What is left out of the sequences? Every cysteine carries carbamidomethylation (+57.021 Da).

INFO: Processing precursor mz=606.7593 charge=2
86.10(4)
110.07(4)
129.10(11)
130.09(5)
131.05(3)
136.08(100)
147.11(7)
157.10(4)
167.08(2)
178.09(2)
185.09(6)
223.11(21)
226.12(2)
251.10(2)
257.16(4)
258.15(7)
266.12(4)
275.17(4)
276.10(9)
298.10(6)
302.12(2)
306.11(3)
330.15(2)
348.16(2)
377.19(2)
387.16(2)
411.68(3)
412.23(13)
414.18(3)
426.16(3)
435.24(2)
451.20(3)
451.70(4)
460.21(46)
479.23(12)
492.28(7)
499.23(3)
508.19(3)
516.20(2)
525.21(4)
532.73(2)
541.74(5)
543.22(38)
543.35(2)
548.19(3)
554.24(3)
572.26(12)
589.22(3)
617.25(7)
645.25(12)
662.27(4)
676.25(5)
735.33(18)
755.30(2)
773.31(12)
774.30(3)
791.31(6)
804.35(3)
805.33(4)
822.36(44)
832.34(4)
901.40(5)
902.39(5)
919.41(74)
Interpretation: no confident match
Observed mass: 1211.504 Da

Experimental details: The sample was taken from Borreliella burgdorferi. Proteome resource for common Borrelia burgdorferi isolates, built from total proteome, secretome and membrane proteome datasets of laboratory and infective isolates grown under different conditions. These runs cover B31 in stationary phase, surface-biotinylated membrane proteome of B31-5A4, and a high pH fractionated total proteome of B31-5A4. Experimental condition: run type: fraction series; strain: B31-5A4; extract: total proteome, high pH reversed-phase fractionation; fraction: fraction 11.